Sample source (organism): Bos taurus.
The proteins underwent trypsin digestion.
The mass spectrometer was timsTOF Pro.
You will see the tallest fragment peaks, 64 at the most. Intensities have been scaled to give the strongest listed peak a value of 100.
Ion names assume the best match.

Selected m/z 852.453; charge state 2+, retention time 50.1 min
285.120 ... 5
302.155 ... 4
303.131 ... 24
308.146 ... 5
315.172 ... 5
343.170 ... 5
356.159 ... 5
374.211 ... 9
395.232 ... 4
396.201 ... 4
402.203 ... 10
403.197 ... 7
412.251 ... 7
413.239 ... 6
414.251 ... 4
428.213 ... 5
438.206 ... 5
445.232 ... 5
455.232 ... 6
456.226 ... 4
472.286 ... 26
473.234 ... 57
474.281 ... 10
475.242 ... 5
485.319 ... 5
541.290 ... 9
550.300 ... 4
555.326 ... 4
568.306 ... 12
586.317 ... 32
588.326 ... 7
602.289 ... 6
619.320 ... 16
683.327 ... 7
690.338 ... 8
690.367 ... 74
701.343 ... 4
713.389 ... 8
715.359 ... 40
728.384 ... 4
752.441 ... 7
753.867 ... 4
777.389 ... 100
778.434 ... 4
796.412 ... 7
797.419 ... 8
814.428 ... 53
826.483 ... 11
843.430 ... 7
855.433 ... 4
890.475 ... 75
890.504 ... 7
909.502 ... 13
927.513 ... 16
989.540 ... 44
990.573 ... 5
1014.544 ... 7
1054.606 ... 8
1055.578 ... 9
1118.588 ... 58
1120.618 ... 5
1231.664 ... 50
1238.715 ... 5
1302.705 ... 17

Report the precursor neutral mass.
1702.891 Da, from (m/z − 1.00728) × 2.

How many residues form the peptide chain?
Its length is 16 residues.

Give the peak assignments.
285.120 -> b_3-H2O, 303.131 -> b_3, 413.239 -> internal-VAIE, 472.286 -> y_4, 473.234 -> b_5, 555.326 -> y_5-CH4SO, 568.306 -> b_6-H2O, 586.317 -> b_6, 602.289 -> y_5-NH3, 619.320 -> y_5, 713.389 -> y_7-CH4SO, 715.359 -> b_7, 777.389 -> y_7, 796.412 -> b_8-H2O, 814.428 -> b_8, 890.475 -> y_8, 909.502 -> b_9-H2O, 927.513 -> b_9, 989.540 -> y_9, 1014.544 -> b_10, 1118.588 -> y_10, 1231.664 -> y_11, 1238.715 -> y_12-CH4SO, 1302.705 -> y_12

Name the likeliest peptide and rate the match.
SSQVAIEVLSAM[+15.9949]PTVR
Estimated confidence: 0.99
Other candidates: none close

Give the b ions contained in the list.
b3, b5, b6, b7, b8, b9 and b10.

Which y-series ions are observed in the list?
y4, y5, y7, y8, y9, y10, y11 and y12.